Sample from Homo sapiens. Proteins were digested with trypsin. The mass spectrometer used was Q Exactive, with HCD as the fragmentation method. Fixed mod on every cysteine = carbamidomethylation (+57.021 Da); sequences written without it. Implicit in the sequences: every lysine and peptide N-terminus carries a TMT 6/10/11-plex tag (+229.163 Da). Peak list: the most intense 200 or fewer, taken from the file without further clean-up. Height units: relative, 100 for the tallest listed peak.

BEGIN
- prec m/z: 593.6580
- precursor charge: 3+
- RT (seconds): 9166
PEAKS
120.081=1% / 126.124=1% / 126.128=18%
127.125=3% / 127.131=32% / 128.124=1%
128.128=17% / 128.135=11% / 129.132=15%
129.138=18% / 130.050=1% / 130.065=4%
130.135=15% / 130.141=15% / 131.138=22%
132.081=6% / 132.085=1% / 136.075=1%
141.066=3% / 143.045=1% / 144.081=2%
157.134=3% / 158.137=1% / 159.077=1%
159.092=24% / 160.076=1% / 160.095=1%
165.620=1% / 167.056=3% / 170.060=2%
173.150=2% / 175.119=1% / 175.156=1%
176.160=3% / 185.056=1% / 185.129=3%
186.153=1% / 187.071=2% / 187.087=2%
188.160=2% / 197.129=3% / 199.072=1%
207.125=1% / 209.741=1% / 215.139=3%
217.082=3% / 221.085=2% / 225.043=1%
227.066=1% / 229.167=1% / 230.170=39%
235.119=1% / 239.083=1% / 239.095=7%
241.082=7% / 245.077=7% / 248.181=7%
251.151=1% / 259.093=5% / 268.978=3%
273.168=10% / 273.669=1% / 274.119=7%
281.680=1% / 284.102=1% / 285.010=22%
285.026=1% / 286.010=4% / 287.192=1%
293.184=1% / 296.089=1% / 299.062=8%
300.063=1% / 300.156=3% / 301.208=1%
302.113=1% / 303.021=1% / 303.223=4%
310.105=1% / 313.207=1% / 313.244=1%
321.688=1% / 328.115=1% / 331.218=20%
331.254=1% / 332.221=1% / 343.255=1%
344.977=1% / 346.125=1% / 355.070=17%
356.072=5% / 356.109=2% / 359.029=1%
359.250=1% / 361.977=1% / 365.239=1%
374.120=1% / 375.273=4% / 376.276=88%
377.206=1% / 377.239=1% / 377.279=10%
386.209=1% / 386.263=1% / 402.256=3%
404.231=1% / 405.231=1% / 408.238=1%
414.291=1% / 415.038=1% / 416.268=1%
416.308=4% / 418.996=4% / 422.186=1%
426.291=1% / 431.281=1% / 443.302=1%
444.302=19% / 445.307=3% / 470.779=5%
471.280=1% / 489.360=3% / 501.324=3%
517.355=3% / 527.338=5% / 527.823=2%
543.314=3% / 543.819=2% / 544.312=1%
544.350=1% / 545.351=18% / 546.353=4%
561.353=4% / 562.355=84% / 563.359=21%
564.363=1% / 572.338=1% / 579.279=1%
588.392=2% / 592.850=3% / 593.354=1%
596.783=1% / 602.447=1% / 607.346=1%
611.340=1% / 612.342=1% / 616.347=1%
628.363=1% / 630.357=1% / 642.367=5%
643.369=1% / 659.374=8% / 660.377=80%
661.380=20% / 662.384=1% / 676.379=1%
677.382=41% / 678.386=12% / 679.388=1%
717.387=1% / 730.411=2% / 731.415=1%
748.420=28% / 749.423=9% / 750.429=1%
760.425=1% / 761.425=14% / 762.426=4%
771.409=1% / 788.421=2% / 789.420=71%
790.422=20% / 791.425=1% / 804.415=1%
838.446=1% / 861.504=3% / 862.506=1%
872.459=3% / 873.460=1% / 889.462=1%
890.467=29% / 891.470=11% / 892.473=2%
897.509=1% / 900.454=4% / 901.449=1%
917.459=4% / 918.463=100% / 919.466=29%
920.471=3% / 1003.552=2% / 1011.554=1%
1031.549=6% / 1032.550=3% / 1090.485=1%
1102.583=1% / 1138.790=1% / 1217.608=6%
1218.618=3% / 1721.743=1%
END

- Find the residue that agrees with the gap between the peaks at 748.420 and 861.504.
  gap=113.084; residue=leucine or isoleucine (L/I); residue mass=113.084

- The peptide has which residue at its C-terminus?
  Residue: lysine (K).

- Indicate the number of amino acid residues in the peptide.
  The peptide has 11 residues.

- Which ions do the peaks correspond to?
  918.463 [b6]; 376.276 [y1]; 562.355 [y2]; 660.377 [b4]; 789.420 [b5]; 677.382 [y3]; 230.170 [whole tag]; 127.131 [reporter ion]; 890.467 [a6]; 919.466 [b6 isotope]; 748.420 [y4]; 159.092 [W immonium]; 131.138 [reporter ion]; 563.359 [y2 isotope]; 661.380 [b4 isotope]; 331.218 [b1]; 790.422 [b5 isotope]; 444.302 [b2]; 129.138 [reporter ion]; 545.351 [b3]; 126.128 [reporter ion]; 128.128 [reporter ion]; 130.135 [reporter ion]; 129.132 [reporter ion]; 130.141 [reporter ion]; 761.425 [a5]; 678.386 [y3 isotope]; 891.470 [a6 isotope]; 128.135 [reporter ion]; 273.168 [y2-NH3²⁺]; 377.279 [y1 isotope]; 749.423 [y4 isotope]; 659.374 [y3-H2O]; 241.082 [internal EE-H2O]; 245.077 [internal DE]; 274.119 [internal DW-CO]; 1217.608 [b9]; 1031.549 [b7]; 259.093 [internal EE]; 527.338 [b3-H2O]; 642.367 [b4-H2O]; 303.223 [a1]; 762.426 [a5 isotope]; 416.308 [a2]; 900.454 [b6-H2O]; 546.353 [b3 isotope]; 185.129 [internal LA]; 127.125 [reporter ion]; 157.134 [internal LA-CO]; 445.307 [b2 isotope]; 920.471 [b6 2nd isotope]; 217.082 [internal TD]; 861.504 [y5]; 215.139 [internal LT]; 517.355 [a3]; 300.156 [internal LAD]; 1032.550 [b7 isotope]; 197.129 [internal LT-H2O]; 1218.618 [b9 isotope]; 356.109 [internal DEE-H2O]; 730.411 [y4-H2O]; 187.071 [internal AD]; 1003.552 [a7]; 892.473 [a6 2nd isotope]; 426.291 [b2-H2O]; 791.425 [b5 2nd isotope]; 273.669 [y2-NH3²⁺ isotope]; 160.095 [W immonium isotope]; 159.077 [internal AD-CO]; 771.409 [b5-H2O]; 1102.583 [b8]; 302.113 [internal DW]; 227.066 [internal DE-H2O]; 862.506 [y5 isotope]; 128.124 [reporter ion]; 199.072 [internal TD-H2O]; 126.124 [reporter ion]; 346.125 [internal TDE]; 332.221 [b1 isotope]; 374.120 [internal DEE]; 750.429 [y4 2nd isotope]; 679.388 [y3 2nd isotope]; 662.384 [b4 2nd isotope]; 328.115 [internal TDE-H2O]; 158.137 [internal LA-CO isotope]; 643.369 [b4-H2O isotope]; 359.250 [y1-NH3]; 281.680 [y2²⁺]; 731.415 [y4-H2O isotope]; 564.363 [y2 2nd isotope]

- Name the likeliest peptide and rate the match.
  TLTDEELADWK
Match confidence: 99%
Lower-ranked matches: none in contention